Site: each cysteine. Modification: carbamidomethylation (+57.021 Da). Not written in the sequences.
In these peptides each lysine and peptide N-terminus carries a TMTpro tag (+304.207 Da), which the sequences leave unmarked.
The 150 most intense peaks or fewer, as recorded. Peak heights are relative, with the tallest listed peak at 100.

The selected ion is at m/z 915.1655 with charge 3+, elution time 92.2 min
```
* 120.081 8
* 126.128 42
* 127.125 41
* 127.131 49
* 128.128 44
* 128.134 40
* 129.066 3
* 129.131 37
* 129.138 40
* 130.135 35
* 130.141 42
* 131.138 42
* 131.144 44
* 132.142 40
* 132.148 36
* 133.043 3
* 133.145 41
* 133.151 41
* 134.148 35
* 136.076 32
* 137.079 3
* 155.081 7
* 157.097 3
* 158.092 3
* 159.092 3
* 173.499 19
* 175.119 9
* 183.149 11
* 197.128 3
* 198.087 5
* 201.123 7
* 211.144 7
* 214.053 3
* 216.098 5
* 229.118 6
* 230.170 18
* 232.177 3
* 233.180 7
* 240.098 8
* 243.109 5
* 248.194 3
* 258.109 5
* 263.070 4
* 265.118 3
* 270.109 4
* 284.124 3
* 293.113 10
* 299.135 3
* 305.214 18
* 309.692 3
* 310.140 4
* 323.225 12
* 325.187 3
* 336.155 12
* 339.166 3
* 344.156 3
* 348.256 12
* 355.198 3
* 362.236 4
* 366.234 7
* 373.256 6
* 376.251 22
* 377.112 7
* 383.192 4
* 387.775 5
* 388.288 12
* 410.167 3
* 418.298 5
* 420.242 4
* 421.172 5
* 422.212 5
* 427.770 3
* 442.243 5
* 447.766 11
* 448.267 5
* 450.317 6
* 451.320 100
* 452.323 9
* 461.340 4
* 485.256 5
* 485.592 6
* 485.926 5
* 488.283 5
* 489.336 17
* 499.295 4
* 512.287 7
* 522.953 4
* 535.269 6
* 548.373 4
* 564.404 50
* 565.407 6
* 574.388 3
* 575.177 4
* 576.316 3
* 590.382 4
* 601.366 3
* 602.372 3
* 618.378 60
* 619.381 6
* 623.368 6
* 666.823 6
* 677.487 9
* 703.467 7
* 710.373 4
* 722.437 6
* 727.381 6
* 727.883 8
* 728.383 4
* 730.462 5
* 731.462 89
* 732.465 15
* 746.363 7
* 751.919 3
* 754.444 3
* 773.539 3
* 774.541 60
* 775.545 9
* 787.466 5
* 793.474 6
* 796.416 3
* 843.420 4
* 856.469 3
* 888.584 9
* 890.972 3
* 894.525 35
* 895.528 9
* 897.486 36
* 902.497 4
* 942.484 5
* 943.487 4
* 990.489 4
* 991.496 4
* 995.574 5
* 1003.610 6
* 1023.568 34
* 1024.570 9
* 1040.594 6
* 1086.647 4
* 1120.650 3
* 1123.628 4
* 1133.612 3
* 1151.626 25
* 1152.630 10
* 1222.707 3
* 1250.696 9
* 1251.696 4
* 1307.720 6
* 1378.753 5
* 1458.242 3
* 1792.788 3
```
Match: AIEIYEQVGANTM(+15.99)DNPLLK
How sure: 99%
Modifications: oxidation on M13
Theoretical neutral mass: 2742.4759 Da
Error: -0.5 ppm
Matched intensity: 77%
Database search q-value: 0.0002
From protein: Beta-soluble NSF attachment protein (Napb, P85969)
Protein positions: 180-198
Taxon: Rattus norvegicus
Observed mass: 2742.475 Da
Fragment matches: reporter ion = 126.13; reporter ion = 127.13; reporter ion = 127.13; reporter ion = 128.13; reporter ion = 128.13; int. GA = 129.07; reporter ion = 129.13; reporter ion = 129.14; reporter ion = 130.14; reporter ion = 130.14; reporter ion = 131.14; reporter ion = 131.14; reporter ion = 132.14; reporter ion = 132.15; reporter ion = 133.15; reporter ion = 133.15; reporter ion = 134.15; Imm-Y = 136.08; Imm-Y isotope = 137.08; int. VG = 157.10; int. PL-28 = 183.15; int. NT-18 = 198.09; int. PL = 211.14; int. NT = 216.10; int. EQ-18 = 240.10; int. GAN = 243.11; int. EQ = 258.11; int. M(+15.99)D = 263.07; int. YE-28 = 265.12; int. YE = 293.11; cleaved tag = 305.21; int. NPL = 325.19; int. GANT = 344.16; a1 = 348.26; b1 = 376.25; int. M(+15.99)DN = 377.11; y4(2+) = 387.78; int. YEQ = 421.17; y1 = 451.32; y1 isotope = 452.32; a2 = 461.34; b2 = 489.34; y2 = 564.40; y2 isotope = 565.41; a3 = 590.38; b3 = 618.38; b3 isotope = 619.38; y3 = 677.49; a4 = 703.47; y10-17(2+) = 710.37; b4 = 731.46; b4 isotope = 732.47; y4 = 774.54; y4 isotope = 775.55; y5 = 888.58; b5 = 894.53; b5 isotope = 895.53; a6 = 995.57; y6 = 1003.61; b6 = 1023.57; b6 isotope = 1024.57; y7-64 = 1086.65; a7 = 1123.63; b7-18 = 1133.61; b7 = 1151.63; b7 isotope = 1152.63; a8 = 1222.71; b8 = 1250.70; b8 isotope = 1251.70; b9 = 1307.72; b10 = 1378.75

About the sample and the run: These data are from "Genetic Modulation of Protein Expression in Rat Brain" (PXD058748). Sample: Rattus norvegicus. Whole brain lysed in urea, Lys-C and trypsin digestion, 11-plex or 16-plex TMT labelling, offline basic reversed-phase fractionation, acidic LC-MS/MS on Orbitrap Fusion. Experimental condition: material: whole brain. Protease: trypsin. Run on Orbitrap Fusion, fragmented with HCD.